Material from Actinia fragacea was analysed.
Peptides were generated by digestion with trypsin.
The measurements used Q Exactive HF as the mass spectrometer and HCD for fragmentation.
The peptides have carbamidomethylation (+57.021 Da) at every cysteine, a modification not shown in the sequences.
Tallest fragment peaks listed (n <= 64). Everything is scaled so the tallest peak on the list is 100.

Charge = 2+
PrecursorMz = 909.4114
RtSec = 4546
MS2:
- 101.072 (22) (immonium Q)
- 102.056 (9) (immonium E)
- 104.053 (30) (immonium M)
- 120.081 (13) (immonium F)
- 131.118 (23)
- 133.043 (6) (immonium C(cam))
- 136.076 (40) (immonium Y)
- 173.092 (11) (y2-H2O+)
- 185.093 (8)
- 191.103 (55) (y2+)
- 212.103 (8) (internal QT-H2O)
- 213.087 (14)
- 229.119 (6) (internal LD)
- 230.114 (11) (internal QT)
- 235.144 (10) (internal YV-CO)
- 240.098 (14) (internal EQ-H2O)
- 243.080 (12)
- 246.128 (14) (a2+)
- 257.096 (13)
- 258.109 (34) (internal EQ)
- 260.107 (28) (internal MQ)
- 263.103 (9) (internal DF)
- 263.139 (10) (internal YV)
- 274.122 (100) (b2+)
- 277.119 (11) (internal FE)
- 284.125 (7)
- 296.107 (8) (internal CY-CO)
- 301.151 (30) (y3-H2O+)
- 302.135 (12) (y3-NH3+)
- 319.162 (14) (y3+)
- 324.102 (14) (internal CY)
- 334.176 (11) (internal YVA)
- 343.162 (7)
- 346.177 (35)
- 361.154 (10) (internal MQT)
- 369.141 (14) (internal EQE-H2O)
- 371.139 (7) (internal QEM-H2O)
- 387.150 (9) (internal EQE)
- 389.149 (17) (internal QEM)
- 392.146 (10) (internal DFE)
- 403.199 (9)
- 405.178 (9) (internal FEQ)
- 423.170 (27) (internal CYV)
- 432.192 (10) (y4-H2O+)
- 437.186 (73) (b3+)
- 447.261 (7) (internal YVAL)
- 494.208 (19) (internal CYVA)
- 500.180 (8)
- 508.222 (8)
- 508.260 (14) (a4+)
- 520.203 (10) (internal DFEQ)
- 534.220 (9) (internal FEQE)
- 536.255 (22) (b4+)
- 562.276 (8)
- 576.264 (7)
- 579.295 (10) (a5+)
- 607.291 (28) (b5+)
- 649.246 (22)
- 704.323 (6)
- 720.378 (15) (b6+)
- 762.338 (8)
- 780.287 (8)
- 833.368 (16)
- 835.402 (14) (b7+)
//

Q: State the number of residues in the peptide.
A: Residues: 15.

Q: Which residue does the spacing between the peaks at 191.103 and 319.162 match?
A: That is a gap of 128.059, so it matches glutamine (Q) (residue mass 128.059).

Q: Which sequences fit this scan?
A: LCYVALDFEQEMQTA - 99%

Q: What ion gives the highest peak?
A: m/z 274.122 is identified as b2+, representing the first 2 residues (LC), charge 1+.

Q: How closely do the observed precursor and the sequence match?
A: The deviation from the calculated m/z of 909.4079 is +3.9 ppm.

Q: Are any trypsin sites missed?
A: No site was missed.

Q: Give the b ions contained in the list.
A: b2, b3, b4, b5, b6 and b7.